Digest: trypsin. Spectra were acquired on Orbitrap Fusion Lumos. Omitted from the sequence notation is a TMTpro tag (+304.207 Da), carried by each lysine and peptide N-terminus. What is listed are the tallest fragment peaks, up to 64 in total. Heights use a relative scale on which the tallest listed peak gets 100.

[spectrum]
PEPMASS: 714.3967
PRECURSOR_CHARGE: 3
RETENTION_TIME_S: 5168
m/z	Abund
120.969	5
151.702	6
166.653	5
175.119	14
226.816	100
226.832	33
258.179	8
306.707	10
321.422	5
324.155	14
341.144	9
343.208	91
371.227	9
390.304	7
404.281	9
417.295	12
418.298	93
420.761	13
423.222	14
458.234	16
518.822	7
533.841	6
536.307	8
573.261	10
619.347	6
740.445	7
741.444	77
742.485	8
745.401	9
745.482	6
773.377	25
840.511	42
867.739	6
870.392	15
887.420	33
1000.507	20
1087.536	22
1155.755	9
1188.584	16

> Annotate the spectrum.
| m/z | ion |
|---|---|
| 175.119 | y1 |
| 343.208 | y3 |
| 458.234 | y4 |
| 573.261 | y5 |
| 773.377 | y7 |
| 887.420 | y8 |
| 1000.507 | y9 |
| 1087.536 | y10 |
| 1188.584 | y11 |
| 418.298 | b1 |
| 741.444 | b4 |
| 840.511 | b5 |
| 870.392 | y8-NH3 |
| 390.304 | a1 |
| 324.155 | int. PPE |
| 423.222 | int. PPEV |
| 536.307 | int. PPEVL |

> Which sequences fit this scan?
{"IPPEVLTSLNSIDDPAR": "99%"}

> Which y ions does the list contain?
y1, y3, y4, y5, y7, y8, y9, y10 and y11.

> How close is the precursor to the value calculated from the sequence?
m/z calculated: 714.3973. Resulting error: -0.8 ppm.

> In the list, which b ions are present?
b1, b4 and b5.